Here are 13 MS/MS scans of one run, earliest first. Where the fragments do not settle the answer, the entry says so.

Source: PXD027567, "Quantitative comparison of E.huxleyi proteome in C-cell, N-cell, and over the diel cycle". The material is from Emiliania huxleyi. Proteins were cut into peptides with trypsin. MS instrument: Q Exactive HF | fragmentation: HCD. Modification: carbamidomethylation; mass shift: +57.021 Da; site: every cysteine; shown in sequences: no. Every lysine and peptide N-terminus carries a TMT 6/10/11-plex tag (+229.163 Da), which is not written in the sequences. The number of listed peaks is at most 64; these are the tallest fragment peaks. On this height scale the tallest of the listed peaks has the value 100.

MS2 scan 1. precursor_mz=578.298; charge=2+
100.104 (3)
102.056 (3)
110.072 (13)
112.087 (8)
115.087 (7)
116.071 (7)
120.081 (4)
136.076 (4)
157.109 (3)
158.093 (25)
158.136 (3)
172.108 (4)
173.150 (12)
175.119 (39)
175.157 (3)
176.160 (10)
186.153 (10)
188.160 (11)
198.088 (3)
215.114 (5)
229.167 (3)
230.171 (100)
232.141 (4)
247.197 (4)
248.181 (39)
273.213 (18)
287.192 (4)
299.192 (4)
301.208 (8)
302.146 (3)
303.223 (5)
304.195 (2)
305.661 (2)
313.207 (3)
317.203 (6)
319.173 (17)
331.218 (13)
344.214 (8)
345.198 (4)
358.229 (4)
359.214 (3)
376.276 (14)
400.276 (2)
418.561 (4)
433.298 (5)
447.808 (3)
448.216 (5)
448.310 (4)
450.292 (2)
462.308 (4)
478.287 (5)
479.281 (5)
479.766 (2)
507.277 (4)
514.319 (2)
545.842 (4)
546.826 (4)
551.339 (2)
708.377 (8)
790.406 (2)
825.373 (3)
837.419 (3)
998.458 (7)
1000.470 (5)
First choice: TFTEESGR
Estimated confidence: highly likely
Other contenders: none
Marked peaks: imm E 102.056, imm R-NH3 112.087, imm F 120.081, y_1-H2O 157.109, y_1-NH3 158.093, y_1 175.119, y_2-NH3 215.114, cleaved tag 230.171, y_2 232.141, y_3-NH3 302.146, a_1 303.223, y_3 319.173, b_1 331.218, y_4 448.216, a_2 450.292, b_2 478.287, a_3 551.339, b_4 708.377, y_7 825.373, b_5 837.419

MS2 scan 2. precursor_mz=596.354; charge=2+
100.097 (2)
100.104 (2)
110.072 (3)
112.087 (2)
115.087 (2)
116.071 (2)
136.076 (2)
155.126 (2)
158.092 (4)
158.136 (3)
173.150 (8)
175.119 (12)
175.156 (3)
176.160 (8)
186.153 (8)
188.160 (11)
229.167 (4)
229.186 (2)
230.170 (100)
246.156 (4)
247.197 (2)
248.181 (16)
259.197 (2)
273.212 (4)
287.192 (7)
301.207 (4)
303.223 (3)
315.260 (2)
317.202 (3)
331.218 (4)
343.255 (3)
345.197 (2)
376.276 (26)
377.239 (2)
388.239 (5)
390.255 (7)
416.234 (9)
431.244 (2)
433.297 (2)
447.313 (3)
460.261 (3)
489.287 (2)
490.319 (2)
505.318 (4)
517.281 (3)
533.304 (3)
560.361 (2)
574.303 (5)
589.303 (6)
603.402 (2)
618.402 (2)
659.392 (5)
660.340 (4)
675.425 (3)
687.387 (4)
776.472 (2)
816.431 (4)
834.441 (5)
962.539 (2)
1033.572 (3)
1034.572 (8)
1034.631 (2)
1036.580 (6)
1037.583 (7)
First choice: GETGLEK
Estimated confidence: highly likely
Other contenders: none
Marked peaks: cleaved tag 230.170, a_1 259.197, b_1 287.192, y_1 376.276, a_2 388.239, b_2 416.234, a_3 489.287, y_2 505.318, b_3 517.281, b_4 574.303, y_3 618.402, a_5 659.392, y_4 675.425, b_5 687.387, y_5 776.472, b_6 816.431

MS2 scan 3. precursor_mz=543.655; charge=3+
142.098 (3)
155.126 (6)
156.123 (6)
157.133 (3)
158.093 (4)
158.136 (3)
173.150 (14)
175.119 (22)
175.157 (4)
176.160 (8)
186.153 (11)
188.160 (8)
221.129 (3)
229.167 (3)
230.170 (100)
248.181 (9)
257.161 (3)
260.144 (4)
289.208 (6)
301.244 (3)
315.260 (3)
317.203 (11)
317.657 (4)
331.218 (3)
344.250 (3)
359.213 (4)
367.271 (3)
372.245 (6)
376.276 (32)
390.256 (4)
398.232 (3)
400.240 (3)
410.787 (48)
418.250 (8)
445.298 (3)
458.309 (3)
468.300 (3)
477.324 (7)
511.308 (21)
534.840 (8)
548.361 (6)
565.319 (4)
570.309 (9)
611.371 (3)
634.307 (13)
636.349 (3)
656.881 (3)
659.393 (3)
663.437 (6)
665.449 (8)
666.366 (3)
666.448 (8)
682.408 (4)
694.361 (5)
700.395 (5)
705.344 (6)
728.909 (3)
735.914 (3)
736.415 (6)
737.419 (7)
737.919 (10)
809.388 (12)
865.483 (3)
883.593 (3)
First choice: unassigned

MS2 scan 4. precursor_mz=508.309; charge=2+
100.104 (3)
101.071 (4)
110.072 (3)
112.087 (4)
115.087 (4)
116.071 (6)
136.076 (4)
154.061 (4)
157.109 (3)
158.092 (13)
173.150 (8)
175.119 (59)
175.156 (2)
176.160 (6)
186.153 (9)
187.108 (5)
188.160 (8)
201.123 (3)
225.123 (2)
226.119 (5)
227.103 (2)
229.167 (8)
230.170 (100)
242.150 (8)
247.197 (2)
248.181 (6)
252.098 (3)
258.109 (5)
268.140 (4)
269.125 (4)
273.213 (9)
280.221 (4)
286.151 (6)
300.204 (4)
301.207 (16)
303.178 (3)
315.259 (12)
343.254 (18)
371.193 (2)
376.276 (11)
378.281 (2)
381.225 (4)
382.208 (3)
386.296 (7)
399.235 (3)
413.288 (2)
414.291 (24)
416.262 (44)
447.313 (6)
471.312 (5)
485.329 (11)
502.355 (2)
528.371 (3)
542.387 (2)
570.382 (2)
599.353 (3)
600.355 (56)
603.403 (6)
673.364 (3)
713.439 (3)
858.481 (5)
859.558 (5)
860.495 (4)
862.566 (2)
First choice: LAADLQR
Estimated confidence: more likely than not
Other contenders: none
Marked peaks: imm Q 101.071, imm R-NH3 112.087, y_1-H2O 157.109, y_1-NH3 158.092, y_1 175.119, cleaved tag 230.170, int LQ 242.150, int AAD 258.109, y_2-NH3 286.151, y_2 303.178, a_1 315.259, b_1 343.254, int AADL 371.193, a_2 386.296, y_3-NH3 399.235, b_2 414.291, y_3 416.262, b_3 485.329, b_4 600.355, y_6 673.364, b_5 713.439

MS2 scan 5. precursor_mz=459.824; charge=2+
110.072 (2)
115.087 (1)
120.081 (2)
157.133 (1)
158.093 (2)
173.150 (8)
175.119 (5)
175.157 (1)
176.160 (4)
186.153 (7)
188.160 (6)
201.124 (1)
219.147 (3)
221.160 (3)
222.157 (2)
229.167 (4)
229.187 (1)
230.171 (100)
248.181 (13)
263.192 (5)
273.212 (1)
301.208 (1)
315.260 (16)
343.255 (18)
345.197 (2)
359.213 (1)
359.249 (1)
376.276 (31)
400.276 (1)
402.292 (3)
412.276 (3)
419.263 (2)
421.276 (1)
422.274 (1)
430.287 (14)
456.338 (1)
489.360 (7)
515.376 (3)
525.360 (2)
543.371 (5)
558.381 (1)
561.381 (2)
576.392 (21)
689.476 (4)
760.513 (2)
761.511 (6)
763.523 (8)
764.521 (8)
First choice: no confident match

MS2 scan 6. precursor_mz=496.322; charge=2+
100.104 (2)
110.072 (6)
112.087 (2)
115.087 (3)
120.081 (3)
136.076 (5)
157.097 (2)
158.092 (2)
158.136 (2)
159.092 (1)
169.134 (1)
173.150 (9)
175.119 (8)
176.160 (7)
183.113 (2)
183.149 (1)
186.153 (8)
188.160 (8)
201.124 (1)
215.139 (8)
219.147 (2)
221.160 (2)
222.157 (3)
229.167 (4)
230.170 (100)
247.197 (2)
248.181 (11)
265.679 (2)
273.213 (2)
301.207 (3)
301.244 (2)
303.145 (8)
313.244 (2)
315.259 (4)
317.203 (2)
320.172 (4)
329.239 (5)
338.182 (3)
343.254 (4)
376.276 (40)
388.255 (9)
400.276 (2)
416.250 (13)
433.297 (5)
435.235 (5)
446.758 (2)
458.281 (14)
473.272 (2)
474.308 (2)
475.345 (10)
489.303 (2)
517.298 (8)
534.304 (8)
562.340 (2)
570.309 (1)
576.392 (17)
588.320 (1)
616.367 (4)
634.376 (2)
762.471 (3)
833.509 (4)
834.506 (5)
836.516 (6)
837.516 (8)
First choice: no reliable match

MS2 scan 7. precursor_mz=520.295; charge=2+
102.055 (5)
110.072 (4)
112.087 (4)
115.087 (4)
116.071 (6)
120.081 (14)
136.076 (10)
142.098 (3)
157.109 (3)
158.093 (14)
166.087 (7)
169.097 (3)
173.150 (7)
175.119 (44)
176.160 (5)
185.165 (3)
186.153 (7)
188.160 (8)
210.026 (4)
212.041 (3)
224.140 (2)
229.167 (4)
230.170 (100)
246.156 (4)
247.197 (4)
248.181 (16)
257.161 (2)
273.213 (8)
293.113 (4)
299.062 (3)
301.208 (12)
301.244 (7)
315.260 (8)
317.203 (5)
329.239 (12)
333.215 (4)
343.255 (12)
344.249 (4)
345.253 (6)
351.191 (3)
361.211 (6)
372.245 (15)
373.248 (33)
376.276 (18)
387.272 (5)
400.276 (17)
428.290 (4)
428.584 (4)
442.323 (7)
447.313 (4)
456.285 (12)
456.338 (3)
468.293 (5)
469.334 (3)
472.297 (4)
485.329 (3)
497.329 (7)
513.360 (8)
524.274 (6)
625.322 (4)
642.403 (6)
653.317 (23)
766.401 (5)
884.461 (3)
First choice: unassigned

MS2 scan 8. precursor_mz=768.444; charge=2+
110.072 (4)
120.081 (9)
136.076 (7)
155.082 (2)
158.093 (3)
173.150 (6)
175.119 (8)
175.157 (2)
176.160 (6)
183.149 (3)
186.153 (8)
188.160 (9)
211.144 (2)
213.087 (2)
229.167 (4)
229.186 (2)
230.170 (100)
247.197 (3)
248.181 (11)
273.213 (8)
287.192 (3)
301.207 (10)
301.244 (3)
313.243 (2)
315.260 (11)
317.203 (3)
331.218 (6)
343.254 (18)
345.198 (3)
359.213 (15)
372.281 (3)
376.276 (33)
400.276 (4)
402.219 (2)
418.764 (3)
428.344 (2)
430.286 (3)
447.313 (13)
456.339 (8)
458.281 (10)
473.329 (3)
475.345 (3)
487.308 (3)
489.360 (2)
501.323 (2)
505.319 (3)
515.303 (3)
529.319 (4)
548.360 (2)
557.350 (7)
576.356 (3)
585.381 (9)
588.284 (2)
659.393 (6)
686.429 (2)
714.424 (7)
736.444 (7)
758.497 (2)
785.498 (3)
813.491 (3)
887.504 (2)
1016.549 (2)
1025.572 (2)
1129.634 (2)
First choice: LLEEVM(ox)EAK
Estimated confidence: highly likely
Other contenders: none
Marked peaks: cleaved tag 230.170, a_1 315.260, b_1 343.254, y_1 376.276, a_2 428.344, y_2-NH3 430.286, y_2 447.313, b_2 456.339, y_3 576.356, b_3 585.381, y_4-CH4SO 659.393, a_4 686.429, b_4 714.424, parent-CH4SO²⁺ 736.444, a_5 785.498, b_5 813.491, y_6-CH4SO 887.504, y_7-CH4SO 1016.549, b_7-CH4SO 1025.572, y_8-CH4SO 1129.634

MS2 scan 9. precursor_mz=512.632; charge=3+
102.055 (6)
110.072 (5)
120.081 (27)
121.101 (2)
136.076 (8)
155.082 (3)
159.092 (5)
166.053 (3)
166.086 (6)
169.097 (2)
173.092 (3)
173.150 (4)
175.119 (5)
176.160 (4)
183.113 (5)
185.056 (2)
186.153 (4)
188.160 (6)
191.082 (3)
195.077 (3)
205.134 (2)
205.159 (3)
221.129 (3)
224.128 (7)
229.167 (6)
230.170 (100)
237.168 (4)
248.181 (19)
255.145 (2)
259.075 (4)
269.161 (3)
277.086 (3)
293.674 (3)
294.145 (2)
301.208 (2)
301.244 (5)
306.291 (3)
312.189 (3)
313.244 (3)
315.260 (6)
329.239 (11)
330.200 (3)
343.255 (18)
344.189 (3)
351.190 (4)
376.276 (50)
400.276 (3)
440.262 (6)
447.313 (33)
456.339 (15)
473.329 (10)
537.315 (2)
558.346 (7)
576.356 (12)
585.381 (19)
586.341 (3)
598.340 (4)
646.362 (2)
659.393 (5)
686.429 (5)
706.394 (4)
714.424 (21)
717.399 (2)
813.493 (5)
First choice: LLEEVM(ox)EAK
Estimated confidence: almost certain
Other contenders: none
Marked peaks: imm E 102.055, cleaved tag 230.170, a_1 315.260, b_1 343.255, y_1 376.276, y_2 447.313, b_2 456.339, y_3-H2O 558.346, y_3 576.356, b_3 585.381, y_4-CH4SO 659.393, a_4 686.429, b_4 714.424, b_5 813.493

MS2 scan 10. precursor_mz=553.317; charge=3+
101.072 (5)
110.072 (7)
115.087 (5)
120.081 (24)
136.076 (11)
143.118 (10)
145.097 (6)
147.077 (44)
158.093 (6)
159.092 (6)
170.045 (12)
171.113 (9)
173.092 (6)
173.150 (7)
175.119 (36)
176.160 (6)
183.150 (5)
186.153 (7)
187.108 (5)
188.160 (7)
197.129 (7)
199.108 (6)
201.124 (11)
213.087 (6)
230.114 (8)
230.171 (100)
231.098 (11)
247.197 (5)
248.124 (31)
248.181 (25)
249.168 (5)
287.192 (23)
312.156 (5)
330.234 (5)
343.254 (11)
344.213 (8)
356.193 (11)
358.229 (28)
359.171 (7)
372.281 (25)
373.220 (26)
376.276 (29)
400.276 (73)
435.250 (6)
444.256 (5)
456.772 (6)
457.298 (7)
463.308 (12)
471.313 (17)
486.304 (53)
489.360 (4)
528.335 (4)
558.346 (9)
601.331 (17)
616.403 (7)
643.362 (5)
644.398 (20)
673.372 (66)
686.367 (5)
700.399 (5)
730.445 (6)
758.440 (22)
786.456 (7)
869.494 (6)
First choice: QLSDLTAVDIPTR
Estimated confidence: almost certain
Other contenders: none
Marked peaks: imm Q 101.072, y_1-NH3 158.093, y_1 175.119, cleaved tag 230.171, a_1 330.234, y_3-NH3 356.193, b_1 358.229, y_3 373.220, b_2 471.313, y_4 486.304, b_3 558.346, y_5 601.331, b_4 673.372, y_6 700.399, b_5 786.456, b_6-H2O 869.494

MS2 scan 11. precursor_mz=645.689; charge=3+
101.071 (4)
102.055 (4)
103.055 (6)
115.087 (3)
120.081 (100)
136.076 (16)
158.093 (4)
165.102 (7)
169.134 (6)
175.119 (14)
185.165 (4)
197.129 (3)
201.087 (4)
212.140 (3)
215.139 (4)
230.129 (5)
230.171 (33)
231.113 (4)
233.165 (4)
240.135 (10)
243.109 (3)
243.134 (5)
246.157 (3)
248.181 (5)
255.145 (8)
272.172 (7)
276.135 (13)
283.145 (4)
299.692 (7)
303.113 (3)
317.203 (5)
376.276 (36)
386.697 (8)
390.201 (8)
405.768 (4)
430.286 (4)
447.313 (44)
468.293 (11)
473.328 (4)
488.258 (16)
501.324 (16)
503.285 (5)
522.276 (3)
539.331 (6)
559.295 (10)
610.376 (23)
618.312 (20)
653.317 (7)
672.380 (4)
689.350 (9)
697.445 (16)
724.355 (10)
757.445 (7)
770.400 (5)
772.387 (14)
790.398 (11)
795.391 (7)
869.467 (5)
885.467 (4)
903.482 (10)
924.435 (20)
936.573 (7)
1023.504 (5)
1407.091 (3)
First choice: CLDATLFQFYAK
Estimated confidence: almost certain
Other contenders: none
Marked peaks: imm Q 101.071, imm F 120.081, imm Y 136.076, int TL-H2O 197.129, int TL 215.139, cleaved tag 230.171, int FQ 276.135, y_1 376.276, b_1 390.201, y_2-NH3 430.286, y_2 447.313, b_2 503.285, y_3 610.376, b_3 618.312, b_4 689.350, y_4 757.445, b_5-H2O 772.387, b_5 790.398, b_6-H2O 885.467, b_6 903.482

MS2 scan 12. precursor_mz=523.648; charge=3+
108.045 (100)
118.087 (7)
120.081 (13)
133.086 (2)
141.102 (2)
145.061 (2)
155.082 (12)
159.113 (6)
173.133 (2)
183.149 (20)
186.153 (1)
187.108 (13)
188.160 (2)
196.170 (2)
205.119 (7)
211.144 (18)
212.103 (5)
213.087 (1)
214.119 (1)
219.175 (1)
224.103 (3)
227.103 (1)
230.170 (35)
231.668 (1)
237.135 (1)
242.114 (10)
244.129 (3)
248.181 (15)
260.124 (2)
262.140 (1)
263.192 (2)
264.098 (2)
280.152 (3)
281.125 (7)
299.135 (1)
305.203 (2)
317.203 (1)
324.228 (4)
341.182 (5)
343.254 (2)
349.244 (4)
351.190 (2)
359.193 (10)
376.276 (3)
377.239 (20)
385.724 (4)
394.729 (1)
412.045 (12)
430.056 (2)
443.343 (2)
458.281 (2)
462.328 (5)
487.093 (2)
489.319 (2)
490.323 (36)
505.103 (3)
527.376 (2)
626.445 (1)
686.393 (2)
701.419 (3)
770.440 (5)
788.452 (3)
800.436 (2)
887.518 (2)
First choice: unknown

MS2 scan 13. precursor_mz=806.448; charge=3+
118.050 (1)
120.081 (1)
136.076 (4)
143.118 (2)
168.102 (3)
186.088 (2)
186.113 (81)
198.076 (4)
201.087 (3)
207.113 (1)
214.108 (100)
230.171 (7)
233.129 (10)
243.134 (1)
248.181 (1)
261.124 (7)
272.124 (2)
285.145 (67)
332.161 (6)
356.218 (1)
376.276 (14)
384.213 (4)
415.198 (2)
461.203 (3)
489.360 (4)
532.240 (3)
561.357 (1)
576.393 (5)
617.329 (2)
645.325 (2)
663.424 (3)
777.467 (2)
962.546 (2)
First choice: unassigned